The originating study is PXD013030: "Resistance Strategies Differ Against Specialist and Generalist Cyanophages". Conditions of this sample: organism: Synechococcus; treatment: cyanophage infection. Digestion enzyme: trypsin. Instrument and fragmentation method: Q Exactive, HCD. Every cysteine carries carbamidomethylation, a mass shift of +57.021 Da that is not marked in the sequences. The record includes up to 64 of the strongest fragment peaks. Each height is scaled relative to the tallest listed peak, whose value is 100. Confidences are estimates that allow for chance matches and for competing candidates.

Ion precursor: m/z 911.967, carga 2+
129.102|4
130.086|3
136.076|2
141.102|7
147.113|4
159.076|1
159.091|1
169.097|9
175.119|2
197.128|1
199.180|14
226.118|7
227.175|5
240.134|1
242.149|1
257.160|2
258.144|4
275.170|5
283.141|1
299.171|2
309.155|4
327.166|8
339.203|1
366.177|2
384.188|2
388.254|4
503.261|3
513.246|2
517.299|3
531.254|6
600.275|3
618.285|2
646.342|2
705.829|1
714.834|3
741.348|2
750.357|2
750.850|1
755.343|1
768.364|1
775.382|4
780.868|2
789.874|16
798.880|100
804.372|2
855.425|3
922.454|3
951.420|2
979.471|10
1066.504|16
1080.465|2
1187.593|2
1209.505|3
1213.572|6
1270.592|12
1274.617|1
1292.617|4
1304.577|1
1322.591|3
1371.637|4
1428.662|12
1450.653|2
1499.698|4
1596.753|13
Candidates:
1. LIPAGTGFSGFEEELQK, secure, 99%
Mods: none | Elemental formula: C83H127N19O27 | Matched intensity: 85% | Bond coverage: 16 of 16 | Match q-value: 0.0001 | Observed mass: 1821.919 Da
Labelled peaks: {"y1-18": 129.102, "y1-17": 130.086, "internal-PA-28": 141.102, "y1": 147.113, "internal-GT": 159.076, "internal-PA": 169.097, "a2": 199.180, "internal-PAG": 226.118, "b2": 227.175, "internal-LQ": 242.149, "y2-18": 257.160, "y2-17": 258.144, "y2": 275.170, "internal-PAGT": 327.166, "internal-IPAG": 339.203, "internal-PAGTG": 384.188, "y3": 388.254, "y4": 517.299, "internal-PAGTGF": 531.254, "y5": 646.342, "y13-18(2+)": 705.829, "y13(2+)": 714.834, "y14-18(2+)": 741.348, "y14(2+)": 750.357, "y6": 775.382, "y15-18(2+)": 789.874, "y15(2+)": 798.880, "y16(2+)": 855.425, "y7": 922.454, "y8": 979.471, "y9": 1066.504, "y10": 1213.572, "y11": 1270.592, "y12": 1371.637, "y13": 1428.662, "y14": 1499.698, "y15": 1596.753}